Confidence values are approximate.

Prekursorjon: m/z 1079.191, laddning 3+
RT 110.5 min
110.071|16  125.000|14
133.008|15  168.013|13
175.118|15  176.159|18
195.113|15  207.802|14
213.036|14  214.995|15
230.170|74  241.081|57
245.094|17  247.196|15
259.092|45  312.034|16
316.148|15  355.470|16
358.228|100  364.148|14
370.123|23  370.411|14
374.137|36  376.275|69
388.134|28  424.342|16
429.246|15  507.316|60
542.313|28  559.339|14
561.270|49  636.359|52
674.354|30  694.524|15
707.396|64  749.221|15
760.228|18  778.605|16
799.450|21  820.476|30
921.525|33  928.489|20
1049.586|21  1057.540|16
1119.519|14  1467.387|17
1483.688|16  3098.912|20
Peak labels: 376.275 y1 +K(tmt), 507.316 y2 +M, 636.359 y3 +E, 707.396 y4 +A, 820.476 y5 +L, 921.525 y6 +T, 1049.586 y7 +Q, 799.450 b5, 928.489 b6 +E, 1057.540 b7 +E, 370.123 int(EEE-H2O), 388.134 int(EEE), 230.170 intact tag
Putative peptide: QPSK(tmt)EEEEEEEEEQLNQTLAEMK(tmt), 0.90
Mods: a TMT 6/10/11-plex tag on K4 and a TMT 6/10/11-plex tag on K23 | Elemental formula: C129[13C]8H221N31[15N]2O54S | Explained intensity: 40% | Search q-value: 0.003 | Protein: pre-rRNA 2'-O-ribose RNA methyltransferase FTSJ3 (FTSJ3, Q8IY81) | Protein positions: 354-376 | Organism: Homo sapiens | Neutral mass: 3234.551 Da

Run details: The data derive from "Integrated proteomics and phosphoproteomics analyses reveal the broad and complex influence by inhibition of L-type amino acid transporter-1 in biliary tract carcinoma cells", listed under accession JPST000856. The sample was taken from Homo sapiens. Sample details: strain: KKU-100; material: biliary tract cancer cells; extract: whole proteome. Digestion enzyme: trypsin. Measurements were performed with Q Exactive as the instrument.